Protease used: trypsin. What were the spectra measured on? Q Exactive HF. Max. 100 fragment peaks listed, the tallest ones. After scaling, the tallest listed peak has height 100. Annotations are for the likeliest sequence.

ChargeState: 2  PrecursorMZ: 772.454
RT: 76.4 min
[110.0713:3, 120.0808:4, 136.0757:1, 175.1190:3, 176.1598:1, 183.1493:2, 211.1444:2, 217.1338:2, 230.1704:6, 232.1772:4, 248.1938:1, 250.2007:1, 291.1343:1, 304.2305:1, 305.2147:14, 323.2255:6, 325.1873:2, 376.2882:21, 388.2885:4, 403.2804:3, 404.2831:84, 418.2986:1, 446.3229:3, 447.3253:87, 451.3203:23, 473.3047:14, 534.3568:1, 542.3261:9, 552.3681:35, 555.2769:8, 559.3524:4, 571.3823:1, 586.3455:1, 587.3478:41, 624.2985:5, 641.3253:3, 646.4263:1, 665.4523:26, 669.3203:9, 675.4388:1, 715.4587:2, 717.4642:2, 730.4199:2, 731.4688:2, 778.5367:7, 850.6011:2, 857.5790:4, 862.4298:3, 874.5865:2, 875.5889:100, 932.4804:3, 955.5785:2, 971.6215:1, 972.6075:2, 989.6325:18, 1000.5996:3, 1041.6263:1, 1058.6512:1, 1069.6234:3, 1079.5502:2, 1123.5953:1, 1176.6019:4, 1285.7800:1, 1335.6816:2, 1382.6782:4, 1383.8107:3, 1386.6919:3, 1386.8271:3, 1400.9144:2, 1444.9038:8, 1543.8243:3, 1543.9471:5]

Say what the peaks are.
mz,ion
451.3203,y1+
552.3681,y2+
665.4523,y3+
778.5367,y4+
875.5889,y5+
989.6325,y6+
404.2831,b1+
555.2769,b2+
669.3203,b3+
534.3568,y2-H2O+
857.5790,y5-H2O+
971.6215,y6-H2O+
972.6075,y6-NH3+
1123.5953,y7-NH3+
862.4298,b5-NH3+
376.2882,a1+
641.3253,a3+
183.1493,int PI-CO
211.1444,int PI
325.1873,int NPI
305.2147,whole tag

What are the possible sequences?
[TMTpro]-VC[Trioxidation]NPIITK[TMTpro] (very likely)

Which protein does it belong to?
Heat shock cognate 71 kDa protein (Hspa8, P63018), residues 602 to 609; the same sequence is also encoded elsewhere (other genes: 3).

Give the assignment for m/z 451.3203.
m/z 451.3203 represents y1+, namely the last residue (K), charge 1+.

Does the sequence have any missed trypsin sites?
No missed cleavages.

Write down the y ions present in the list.
y1, y2, y3, y4, y5 and y6.